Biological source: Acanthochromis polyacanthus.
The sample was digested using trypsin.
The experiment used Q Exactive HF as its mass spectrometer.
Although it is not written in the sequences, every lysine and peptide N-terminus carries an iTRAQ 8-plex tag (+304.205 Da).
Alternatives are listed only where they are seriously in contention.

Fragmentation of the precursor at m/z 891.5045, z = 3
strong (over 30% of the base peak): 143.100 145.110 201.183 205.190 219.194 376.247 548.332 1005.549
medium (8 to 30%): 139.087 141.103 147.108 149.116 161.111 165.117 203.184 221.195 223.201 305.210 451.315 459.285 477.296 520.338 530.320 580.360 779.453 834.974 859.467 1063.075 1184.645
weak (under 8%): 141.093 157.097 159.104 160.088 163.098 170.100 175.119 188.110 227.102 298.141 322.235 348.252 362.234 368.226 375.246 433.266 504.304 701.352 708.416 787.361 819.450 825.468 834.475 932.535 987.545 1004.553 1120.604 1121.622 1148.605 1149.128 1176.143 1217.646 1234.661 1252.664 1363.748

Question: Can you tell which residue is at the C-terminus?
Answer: K = lysine.

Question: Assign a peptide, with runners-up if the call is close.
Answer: ATAPSSLSESKPEAQEK, fairly confident

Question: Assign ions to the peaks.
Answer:
int(PEA) 298.141
whole tag 305.210
a1 348.252
b1 376.247
y1 451.315
b2-H2O 459.285
b2 477.296
a3 520.338
b3-H2O 530.320
b3 548.332
y2 580.360
y3 708.416
y4 779.453
b6 819.450
b11-H2O++ 825.468
b11++ 834.475
b11++ isotope 834.974
b7 932.535
y6-H2O 987.545
y6 1005.549
y14++ 1063.075
a9 1120.604
b9 1148.605
y16++ 1149.128

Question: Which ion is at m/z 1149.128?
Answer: The signal at m/z 1149.128 corresponds to y16++, namely the last 16 residues (TAPSSLSESKPEAQEK), charge 2+.

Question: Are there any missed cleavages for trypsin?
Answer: No missed cleavages.